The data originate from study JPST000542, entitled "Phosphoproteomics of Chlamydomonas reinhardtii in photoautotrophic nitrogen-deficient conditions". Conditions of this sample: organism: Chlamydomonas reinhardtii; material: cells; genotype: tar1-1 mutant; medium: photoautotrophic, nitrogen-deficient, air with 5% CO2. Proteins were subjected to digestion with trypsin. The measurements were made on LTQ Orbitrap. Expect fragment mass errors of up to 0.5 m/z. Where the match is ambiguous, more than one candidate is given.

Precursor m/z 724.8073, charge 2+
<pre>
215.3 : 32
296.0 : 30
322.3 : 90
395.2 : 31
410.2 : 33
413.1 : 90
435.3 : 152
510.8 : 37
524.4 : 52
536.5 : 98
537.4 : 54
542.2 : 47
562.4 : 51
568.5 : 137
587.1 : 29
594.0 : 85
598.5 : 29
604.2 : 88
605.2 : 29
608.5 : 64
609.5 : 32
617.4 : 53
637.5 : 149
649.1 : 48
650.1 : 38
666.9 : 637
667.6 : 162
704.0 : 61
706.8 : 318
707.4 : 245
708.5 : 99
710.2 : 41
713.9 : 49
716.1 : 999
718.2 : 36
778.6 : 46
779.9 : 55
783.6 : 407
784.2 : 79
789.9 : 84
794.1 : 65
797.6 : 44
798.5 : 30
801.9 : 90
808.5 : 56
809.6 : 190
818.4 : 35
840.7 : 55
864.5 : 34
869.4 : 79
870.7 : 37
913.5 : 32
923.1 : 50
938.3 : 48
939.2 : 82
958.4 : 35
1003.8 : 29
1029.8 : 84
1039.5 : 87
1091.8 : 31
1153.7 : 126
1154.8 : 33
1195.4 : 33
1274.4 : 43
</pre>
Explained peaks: {"y2": 322.3, "y3": 435.3, "y4": 536.5, "y5": 637.5, "y6": 708.5, "y7": 809.6, "y9": 1039.5, "y10": 1153.7, "b4": 410.2, "b9": 913.5, "y10-18^2": 568.5, "b5-98": 413.1, "b6-98": 542.2, "parent-18^2": 716.1, "y10 13C": 1154.8}
Peptide call: S(ph)GANTETATTLM(ox)R
Est. probability: 0.95
Calculated mass: 1447.6014 Da | Precursor error: -1.0 ppm